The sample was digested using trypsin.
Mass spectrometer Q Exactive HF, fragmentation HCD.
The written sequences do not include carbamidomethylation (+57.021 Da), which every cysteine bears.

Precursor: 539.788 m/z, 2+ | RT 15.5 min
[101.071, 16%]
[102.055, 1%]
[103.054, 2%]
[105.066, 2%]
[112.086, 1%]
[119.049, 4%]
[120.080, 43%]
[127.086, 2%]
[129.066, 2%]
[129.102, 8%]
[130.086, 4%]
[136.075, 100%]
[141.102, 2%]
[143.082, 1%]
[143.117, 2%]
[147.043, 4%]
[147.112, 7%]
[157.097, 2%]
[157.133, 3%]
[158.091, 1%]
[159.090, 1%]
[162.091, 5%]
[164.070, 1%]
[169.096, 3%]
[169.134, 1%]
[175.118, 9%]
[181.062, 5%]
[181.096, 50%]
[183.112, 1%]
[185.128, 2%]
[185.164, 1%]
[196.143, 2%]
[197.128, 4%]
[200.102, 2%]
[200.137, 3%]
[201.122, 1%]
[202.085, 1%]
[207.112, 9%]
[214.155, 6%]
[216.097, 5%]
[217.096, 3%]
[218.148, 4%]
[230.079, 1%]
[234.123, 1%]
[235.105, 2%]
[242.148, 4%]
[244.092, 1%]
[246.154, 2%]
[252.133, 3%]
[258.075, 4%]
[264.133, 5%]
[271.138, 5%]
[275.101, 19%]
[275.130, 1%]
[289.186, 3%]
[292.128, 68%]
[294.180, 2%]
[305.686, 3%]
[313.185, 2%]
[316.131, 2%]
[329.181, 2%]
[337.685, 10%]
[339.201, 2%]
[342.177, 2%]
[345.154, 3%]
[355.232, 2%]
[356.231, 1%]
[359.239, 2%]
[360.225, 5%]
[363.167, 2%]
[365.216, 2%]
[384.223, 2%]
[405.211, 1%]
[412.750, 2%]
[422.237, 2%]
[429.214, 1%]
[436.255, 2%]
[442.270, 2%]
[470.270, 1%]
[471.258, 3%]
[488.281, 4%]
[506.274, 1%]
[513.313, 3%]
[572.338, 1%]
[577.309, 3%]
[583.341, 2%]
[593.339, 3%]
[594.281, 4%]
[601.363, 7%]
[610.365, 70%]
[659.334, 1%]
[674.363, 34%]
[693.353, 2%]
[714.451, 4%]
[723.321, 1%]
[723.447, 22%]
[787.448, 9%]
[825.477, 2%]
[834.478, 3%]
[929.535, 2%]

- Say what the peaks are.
  - 175.12: y1
- 246.15: y2
- 359.24: y3
- 506.27: y4
- 577.31: y5
- 674.36: y6
- 337.69: y6^2
- 787.45: y7
- 292.13: b2
- 405.21: b3
- 158.09: y1-NH3
- 513.31: y5-CH4SO
- 610.37: y6-CH4SO
- 305.69: y6-CH4SO^2
- 723.45: y7-CH4SO
- 275.10: b2-NH3
- 264.13: a2
- 316.13: int. PAM(+15.99)
- 339.20: int. QIP
- 429.21: int. IPAM(+15.99)
- 101.07: imm Q
- 112.09: imm R-NH3
- 136.08: imm Y

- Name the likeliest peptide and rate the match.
  1) YQIPAM(+15.99)LAR (confident)